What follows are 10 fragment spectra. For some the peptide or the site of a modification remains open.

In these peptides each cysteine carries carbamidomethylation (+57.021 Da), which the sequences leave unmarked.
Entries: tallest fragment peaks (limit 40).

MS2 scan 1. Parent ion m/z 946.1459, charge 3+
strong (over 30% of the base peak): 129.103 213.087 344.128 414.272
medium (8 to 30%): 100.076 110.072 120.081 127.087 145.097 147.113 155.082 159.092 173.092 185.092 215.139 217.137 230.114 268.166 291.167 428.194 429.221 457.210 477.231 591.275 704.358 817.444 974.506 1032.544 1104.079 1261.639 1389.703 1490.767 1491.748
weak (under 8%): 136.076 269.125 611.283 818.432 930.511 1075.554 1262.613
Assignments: y1 +K 147.11; y3 +GS 291.17; y5 +GE 477.23; y6 +N 591.28; y7 +L 704.36; y8 +I 817.44; y12 1261.64; y14 +TK 1490.77; y21++ 1075.55; y22++ +G 1104.08; b2 +AT 173.09; y1-H2O 129.10; y5-H2O++ 230.11; b2-H2O 155.08; b6-H2O 611.28; a2 145.10; int PDM 344.13; int PDML 457.21
Match: ATPDMLGSTGSITITKDDTIILNGEGSK isolated at M+1 - good, 90%

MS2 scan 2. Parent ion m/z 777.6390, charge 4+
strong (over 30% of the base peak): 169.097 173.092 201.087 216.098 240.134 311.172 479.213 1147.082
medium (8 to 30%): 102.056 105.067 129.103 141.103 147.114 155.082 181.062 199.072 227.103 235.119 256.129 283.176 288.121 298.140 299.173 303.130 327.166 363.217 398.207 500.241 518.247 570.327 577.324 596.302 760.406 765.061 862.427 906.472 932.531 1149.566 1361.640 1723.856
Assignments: y1 +K 147.11; y8 906.47; y10 +QD 1149.57; y12 +PD 1361.64; y15 +PHK 1723.86; y15++ 862.43; y21++ 1147.08; y21+++ 765.06; b2 +AE 201.09; b3 +S 288.12; y1-H2O 129.10; a2 173.09; int PAA 240.13; int SPA 256.13; int NLA 299.17; int SQS 303.13; int PAAA 311.17; int SPAA 327.17; int KPH 363.22; int PAATTK 570.33; immonium E 102.06
Match: AESQSPAAAPAATTKPHKPDQDAFNENLAK isolated at M+2 - good, 90%

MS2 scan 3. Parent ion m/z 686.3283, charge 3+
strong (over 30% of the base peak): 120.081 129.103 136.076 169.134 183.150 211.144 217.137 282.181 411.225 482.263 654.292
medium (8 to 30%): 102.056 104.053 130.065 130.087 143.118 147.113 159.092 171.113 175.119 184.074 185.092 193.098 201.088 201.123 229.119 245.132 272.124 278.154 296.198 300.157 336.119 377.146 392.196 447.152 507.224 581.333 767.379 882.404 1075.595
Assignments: y1 +K 147.11; y2 +M 278.15; y3 +N 392.20; y4 +D 507.22; y5 +F 654.29; y6 +L 767.38; y7 +D 882.40; b2 +IM 245.13; y1-H2O 129.10; y1-NH3 130.09; a2 217.14; int AV-CO 143.12; int AV 171.11; int PL-CO 183.15; int AE 201.09; int VE-CO 201.12; int PL 211.14; int VE 229.12; int AEA 272.12; int PLA 282.18; int EAV 300.16; int GYD 336.12; int FDN 377.15; int PLAE 411.23; int PLAEA 482.26; int PLAEAV 581.33; immonium E 102.06; immonium M 104.05; immonium F 120.08; immonium Y 136.08
Match: IMPLAEAVEGYDLFDNMK isolated at M+1 - good, 90%

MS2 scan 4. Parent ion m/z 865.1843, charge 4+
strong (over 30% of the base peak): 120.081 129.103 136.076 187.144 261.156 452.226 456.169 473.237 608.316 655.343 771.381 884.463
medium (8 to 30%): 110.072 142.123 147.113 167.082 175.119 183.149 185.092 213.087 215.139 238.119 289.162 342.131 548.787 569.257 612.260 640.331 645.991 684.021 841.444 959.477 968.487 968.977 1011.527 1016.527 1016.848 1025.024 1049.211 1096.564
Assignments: y1 +K 147.11; y2 +N 261.16; y4 +PD 473.24; b2 +IT 215.14; b19++ 1025.02; y1-H2O 129.10; y6-H3PO4 655.34; y8-H3PO4 841.44; y11-H3PO4 1096.56; y11-H3PO4++ 548.79; a2 187.14
Match: ITPPQGRPLQSDDDRLTASTLPSASVIS[+79.9663]PDNK isolated at M+1 - good, 90%

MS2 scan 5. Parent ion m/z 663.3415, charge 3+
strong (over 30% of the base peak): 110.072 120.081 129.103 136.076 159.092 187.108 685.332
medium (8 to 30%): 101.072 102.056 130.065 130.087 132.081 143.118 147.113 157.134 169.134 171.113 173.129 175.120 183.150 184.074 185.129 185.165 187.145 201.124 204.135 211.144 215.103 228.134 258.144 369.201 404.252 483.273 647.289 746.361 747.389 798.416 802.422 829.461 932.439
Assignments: y1 +K 147.11; y2 +G 204.14; y4 +SI 404.25; y7 +DDI 747.39; b2 +VA 171.11; y1-H2O 129.10; y1-NH3 130.09; y2-NH3 187.11; a2 143.12; a3 258.14; immonium E 102.06
Match: VAN[+0.9840]PVDESITTLDDISIGK - fair, 65%; or VANPVDESITTLDDISIGK isolated at M+1 - speculative, 20%
A deamidated peptide is hard to tell from a heavier isotope of the unmodified one.

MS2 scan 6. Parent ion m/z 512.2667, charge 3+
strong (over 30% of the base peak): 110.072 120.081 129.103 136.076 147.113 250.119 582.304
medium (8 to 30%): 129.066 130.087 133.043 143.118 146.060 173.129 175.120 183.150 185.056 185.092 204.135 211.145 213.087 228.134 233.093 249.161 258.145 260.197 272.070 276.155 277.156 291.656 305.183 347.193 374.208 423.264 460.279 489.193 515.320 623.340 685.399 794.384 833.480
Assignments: y1 +K 147.11; y2 +E 276.16; y3 +A 347.19; y4 +L 460.28; y5 +Y 623.34; y7 +PL 833.48; y1-H2O 129.10; y1-NH3 130.09; y2-H2O 258.15; a2 250.12; int PL-CO 183.15; int PL 211.15; int LY-CO 249.16; int LY 277.16; int PLY 374.21; immonium H 110.07; immonium Y 136.08
Match: NYANHTPLYLAEK isolated at M+1 - good, 95%

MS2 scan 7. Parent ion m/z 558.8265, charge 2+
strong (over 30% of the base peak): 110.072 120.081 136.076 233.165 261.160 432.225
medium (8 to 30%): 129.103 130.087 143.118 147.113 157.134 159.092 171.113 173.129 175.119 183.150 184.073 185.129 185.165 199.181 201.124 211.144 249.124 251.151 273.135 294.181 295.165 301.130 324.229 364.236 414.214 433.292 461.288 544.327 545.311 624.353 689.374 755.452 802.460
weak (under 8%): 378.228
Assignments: y2 +YL 295.17; y3 +H 432.23; y4 +L 545.31; y6 +PL 755.45; y6++ 378.23; b2 +IF 261.16; y3-H2O 414.21; a2 233.17; int PL-CO 183.15; int PL 211.14; int FT 249.12; int LH 251.15; int HY-CO 273.14; int HY 301.13; int PLL 324.23; int LLH 364.24; int PLLH 461.29; int PLLHY 624.35; immonium H 110.07; immonium F 120.08; immonium Y 136.08
Match: IFTPLLHYL - firm, 99%

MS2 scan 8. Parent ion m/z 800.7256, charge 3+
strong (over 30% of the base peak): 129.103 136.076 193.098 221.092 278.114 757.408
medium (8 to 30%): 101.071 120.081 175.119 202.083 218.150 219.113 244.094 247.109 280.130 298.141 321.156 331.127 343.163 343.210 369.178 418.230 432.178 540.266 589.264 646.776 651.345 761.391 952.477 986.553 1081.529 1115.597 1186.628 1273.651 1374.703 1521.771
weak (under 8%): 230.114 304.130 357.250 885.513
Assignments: y4 418.23; y7 +PLE 757.41; y8 +K 885.51; y9 +T 986.55; y10 +E 1115.60; y11 +A 1186.63; y12 +S 1273.65; y13 +T 1374.70; y14 +F 1521.77; y14++ 761.39; b2 +GY 221.09; b3 +G 278.11; y1-H2O 129.10; y21-H2O++ 1081.53; a2 193.10; int SN 202.08; int GAT 230.11; int NE 244.09; int SNE 331.13; int NEV 343.16; immonium F 120.08; immonium Y 136.08
Match: GYGATSNEVFTSAETKPLEAE[+14.0157]GK - tentative, 50%

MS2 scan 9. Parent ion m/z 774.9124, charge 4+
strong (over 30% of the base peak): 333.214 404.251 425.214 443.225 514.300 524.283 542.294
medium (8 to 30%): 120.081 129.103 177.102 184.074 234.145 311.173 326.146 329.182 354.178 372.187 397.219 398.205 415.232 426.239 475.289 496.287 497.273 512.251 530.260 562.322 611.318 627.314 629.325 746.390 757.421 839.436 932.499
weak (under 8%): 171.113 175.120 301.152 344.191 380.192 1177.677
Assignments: no assignments
Match: unassigned

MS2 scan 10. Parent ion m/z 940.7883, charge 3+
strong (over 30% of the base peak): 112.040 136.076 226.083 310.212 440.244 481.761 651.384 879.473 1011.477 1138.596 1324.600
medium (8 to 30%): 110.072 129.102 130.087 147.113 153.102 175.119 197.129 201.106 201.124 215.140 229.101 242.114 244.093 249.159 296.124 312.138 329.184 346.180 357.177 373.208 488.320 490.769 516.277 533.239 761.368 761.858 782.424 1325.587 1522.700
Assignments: y1 +K 147.11; y3 +PE 373.21; y4 +C 533.24; y13++ 761.86; b2 +IS 201.12; y1-H2O 129.10; y1-NH3 130.09; b3-H2O 346.18; immonium H 110.07; immonium Y 136.08
Match: ISYLTEQTSHHPPVSAFYIDCPEK isolated at M+1 - tentative, 60%

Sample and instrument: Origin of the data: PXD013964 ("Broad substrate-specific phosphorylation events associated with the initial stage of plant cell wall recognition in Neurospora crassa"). Origin (species): Neurospora crassa. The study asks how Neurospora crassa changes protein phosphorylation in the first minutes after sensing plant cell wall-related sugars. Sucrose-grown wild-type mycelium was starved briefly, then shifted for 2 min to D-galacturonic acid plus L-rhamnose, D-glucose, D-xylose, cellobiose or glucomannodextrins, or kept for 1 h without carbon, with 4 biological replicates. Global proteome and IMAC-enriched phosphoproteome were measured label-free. Enzyme used for proteolysis: trypsin. For these measurements the instrument was Q Exactive.